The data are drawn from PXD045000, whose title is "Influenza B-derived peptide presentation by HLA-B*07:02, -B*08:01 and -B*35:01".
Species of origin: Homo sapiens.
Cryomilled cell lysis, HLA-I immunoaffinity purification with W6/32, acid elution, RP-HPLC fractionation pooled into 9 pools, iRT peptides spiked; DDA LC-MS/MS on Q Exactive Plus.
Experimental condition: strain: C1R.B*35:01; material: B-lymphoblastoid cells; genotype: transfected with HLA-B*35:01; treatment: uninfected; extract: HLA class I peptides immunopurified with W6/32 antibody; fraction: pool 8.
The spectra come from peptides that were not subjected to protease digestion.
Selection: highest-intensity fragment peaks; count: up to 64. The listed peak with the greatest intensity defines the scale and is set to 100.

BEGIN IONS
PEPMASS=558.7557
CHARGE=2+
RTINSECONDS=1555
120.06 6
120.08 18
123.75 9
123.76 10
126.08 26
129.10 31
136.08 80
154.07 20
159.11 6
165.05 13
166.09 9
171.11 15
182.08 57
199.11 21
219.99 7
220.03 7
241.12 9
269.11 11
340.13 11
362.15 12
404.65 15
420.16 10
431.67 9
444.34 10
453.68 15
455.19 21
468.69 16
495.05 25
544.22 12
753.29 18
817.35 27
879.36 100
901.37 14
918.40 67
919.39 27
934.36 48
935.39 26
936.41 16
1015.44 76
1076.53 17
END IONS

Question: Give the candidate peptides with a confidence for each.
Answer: TPTDRYNSY - 99%

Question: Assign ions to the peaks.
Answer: 136.08 = imm Y; 1015.44 = y8+; 918.40 = y7+; 182.08 = y1+; 817.35 = y6+; 199.11 = b2+; 171.11 = a2+; 901.37 = y7-NH3+; 269.11 = y2+

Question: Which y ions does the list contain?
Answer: y1, y2, y6, y7 and y8.

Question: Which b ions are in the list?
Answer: b2.

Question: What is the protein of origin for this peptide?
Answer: Zinc finger CCCH domain-containing protein 4 (ZC3H4, Q9UPT8), residues 1210 to 1218.